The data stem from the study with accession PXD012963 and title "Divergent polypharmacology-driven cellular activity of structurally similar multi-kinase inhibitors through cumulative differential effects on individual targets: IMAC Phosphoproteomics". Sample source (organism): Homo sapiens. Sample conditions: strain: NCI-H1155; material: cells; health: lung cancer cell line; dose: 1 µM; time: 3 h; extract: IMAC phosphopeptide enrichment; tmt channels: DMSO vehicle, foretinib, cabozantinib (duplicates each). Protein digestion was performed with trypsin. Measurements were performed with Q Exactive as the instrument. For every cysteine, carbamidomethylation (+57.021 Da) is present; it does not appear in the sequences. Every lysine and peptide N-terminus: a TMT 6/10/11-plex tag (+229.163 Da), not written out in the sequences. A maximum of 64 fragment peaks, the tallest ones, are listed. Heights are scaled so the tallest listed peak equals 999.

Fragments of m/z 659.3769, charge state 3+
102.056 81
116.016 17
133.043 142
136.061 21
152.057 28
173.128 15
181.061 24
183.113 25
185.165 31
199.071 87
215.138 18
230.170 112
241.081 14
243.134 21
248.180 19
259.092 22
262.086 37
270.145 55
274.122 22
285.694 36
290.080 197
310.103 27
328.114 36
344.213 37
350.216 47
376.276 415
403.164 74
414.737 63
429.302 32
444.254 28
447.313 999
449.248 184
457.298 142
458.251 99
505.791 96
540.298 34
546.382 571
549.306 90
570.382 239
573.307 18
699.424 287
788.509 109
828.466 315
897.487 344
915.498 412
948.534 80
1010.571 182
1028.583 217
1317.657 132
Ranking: {"NILEESLCELVAK": "near certain, 99%"}
Modifications: only the fixed ones
Chemical formula: C81[13C]8H152N18[15N]2O27S
Intensity explained: 83%
Cleavages seen: 12 of 12
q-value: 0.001
Protein's organism: Homo sapiens
Observed mass: 1975.109 Da
Order taken from the database: none
Annotated peaks:
mz,ion
102.056,immonium E
133.043,immonium C(cam)
215.138,int LE-CO
230.170,cleaved tag
241.081,int EE-H2O
243.134,int LE
259.092,int EE
262.086,int CE-CO
274.122,int LC
290.080,int CE
344.213,b1
376.276,y1
403.164,int LCE
429.302,a2
447.313,y2
457.298,b2
546.382,y3
570.382,b3
699.424,b4
788.509,y5
828.466,b5
897.487,b6-H2O
915.498,b6
948.534,y6
1010.571,b7-H2O
1028.583,b7
1317.657,b9